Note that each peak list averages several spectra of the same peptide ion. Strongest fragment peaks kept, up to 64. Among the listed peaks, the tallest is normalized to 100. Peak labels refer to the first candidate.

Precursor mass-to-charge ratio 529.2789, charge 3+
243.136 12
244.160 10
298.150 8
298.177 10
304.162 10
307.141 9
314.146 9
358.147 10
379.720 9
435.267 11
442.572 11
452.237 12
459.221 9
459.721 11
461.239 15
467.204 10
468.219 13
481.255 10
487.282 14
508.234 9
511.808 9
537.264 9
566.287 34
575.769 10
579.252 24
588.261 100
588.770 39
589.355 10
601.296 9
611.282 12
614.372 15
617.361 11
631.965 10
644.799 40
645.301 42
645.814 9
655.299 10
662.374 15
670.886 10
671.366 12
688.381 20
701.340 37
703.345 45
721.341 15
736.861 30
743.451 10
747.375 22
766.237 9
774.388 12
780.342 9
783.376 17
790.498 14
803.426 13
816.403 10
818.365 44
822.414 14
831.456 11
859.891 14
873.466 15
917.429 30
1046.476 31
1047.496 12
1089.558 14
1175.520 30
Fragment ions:
m/z 304.16: y2
m/z 566.29: y4
m/z 703.35: y5
m/z 818.37: y6
m/z 917.43: y7
m/z 459.22: y7(2+)
m/z 1046.48: y8
m/z 1175.52: y9
m/z 588.26: y9(2+)
m/z 644.80: y10(2+)
m/z 701.34: y11(2+)
m/z 736.86: y12(2+)
m/z 579.25: y9-18(2+)
m/z 588.77: y9(2+) 13C
m/z 645.30: y10(2+) 13C
m/z 645.81: y10(2+) 13C2
m/z 1047.50: y8 13C
Possible peptides:
1) LAIIEEVDHVYER | almost certain
Chemical formula: C71H112N18O23
Theoretical neutral mass: 1584.8148 Da
Intensity explained: 51%

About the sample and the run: Sample source (organism): Zea mays. The data were collected using CID fragmentation.